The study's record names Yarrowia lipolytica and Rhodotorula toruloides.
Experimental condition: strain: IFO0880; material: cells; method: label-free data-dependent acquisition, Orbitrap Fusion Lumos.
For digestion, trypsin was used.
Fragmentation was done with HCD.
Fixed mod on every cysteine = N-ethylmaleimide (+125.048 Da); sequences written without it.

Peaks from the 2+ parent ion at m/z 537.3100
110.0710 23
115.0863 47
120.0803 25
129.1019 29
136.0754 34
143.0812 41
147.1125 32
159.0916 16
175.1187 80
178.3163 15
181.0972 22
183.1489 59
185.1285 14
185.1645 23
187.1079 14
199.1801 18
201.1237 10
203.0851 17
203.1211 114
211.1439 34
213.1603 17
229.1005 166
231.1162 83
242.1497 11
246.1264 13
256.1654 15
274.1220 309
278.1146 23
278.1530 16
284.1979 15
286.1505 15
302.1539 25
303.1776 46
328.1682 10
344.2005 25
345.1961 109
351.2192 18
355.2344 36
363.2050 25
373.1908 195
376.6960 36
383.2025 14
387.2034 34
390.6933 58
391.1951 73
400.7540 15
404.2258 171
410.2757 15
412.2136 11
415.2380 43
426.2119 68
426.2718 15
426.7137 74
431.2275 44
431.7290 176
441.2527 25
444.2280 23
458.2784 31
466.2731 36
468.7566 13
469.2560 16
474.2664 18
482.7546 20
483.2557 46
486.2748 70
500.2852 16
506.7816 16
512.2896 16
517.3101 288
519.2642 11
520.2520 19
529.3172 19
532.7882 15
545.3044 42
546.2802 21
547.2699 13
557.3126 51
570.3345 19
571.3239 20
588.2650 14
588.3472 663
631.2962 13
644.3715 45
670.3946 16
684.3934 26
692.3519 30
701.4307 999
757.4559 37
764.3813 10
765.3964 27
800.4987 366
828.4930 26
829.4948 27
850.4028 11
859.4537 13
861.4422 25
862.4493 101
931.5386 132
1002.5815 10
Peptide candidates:
  AAMVLALTQR - firm
Modified residues: none
Theoretical neutral mass: 1072.6063 Da
Backbone bonds with an ion: 9 of 9
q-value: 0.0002
Observed mass: 1072.605 Da
Order taken from the database: none
Ion assignments: 175.1187 is y1 | 303.1776 is y2 | 404.2258 is y3 | 517.3101 is y4 | 588.3472 is y5 | 701.4307 is y6 | 351.2192 is y6^2 | 800.4987 is y7 | 400.7540 is y7^2 | 931.5386 is y8 | 466.2731 is y8^2 | 1002.5815 is y9 | 143.0812 is b2 | 274.1220 is b3 | 373.1908 is b4 | 486.2748 is b5 | 557.3126 is b6 | 670.3946 is b7 | 286.1505 is y2-17 | 387.2034 is y3-17 | 500.2852 is y4-17 | 570.3345 is y5-18 | 571.3239 is y5-17 | 115.0863 is a2 | 246.1264 is a3 | 345.1961 is a4 | 458.2784 is a5 | 529.3172 is a6 | 185.1285 is int(LA) | 185.1645 is int(VL-28) | 203.0851 is int(AM) | 203.1211 is int(MV-28) | 213.1603 is int(VL) | 231.1162 is int(MV) | 284.1979 is int(VLA) | 302.1539 is int(AMV) | 344.2005 is int(MVL) | 415.2380 is int(AMVL)